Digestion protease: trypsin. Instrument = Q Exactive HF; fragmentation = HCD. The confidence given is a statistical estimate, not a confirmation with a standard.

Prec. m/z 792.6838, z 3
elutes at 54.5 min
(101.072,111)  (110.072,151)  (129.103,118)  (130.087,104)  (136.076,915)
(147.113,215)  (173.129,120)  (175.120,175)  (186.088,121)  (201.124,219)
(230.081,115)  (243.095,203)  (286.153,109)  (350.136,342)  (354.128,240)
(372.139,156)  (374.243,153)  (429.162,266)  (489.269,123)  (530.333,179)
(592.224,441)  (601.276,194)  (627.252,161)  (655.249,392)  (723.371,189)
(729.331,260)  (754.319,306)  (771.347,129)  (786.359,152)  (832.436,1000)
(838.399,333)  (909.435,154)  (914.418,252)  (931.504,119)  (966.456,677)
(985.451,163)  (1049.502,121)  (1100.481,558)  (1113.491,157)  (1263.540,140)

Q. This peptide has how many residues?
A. The peptide has 20 residues.

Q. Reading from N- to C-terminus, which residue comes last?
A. That is lysine (K).

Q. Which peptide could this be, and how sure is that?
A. ERWEQGQADYM(ox)GADSFDNIK - 99%

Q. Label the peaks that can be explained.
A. y1+ (147.113), y3+ (374.243), y4+ (489.269), y6+ (723.371), y7+ (838.399), y8+ (909.435), y9+ (966.456), y10+ (1113.491), b2+ (286.153), b4+ (601.276), b5+ (729.331), b6+ (786.359), b7+ (914.418), b8+ (985.451), b9+ (1100.481), b10+ (1263.540), y1-H2O+ (129.103), y1-NH3+ (130.087), p-CH4SO+++ (771.347), internal-QG (186.088), internal-ADY (350.136), immonium Q (101.072), immonium Y (136.076)

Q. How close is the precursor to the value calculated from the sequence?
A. Calc. m/z 792.6781, error +7.2 ppm.

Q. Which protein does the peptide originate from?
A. Glycogenin-1 (GYG1, P46976), residues 323 to 342.